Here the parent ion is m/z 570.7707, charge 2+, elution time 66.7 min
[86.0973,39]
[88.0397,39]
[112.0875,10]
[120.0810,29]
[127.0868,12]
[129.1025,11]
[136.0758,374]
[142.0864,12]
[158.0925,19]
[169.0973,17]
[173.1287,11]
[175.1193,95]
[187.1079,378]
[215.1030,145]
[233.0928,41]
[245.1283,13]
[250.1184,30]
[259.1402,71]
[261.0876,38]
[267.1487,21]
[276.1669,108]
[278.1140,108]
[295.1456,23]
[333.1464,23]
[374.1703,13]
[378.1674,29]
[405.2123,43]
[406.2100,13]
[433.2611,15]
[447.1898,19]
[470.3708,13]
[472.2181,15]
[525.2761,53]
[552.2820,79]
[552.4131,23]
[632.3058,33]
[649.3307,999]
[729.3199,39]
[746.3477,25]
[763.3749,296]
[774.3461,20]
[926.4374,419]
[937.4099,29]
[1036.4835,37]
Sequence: DVYNPFETR
Match probability: 99%
PTMs: none; Molecular formula: C51H73N13O17; Calculated mass: 1139.5247 Da; Error: +1.8 ppm; Share of listed intensity explained: 86%; Backbone bonds with an ion: 7 of 8; Protein's organism: Homo sapiens; Order not fixed by the main ion series: D1-V2
Peak assignments: y(1) +R 175.12; y(2) +T 276.17; y(3) +E 405.21; y(4) +F 552.28; y(5) +P 649.33; y(6) +N 763.37; y(7) +Y 926.44; b(2) +DV 215.10; b(3) +Y 378.17; y(1)-NH3 158.09; y(2)-NH3 259.14; y(5)-NH3 632.31; y(6)-NH3 746.35; a(1) 88.04; a(2) 187.11; internal PF 245.13; internal YN-CO 250.12; internal YN 278.11; internal PFE 374.17; imm. R-NH3 112.09; imm. F 120.08; imm. Y 136.08

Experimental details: Species sampled: Homo sapiens. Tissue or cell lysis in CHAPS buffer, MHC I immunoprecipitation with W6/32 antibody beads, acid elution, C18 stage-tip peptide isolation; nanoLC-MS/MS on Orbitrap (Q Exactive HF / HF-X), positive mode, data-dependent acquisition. Sample conditions: extract: MHC class I immunoprecipitated peptides. The peptides were not produced by a protease digestion step.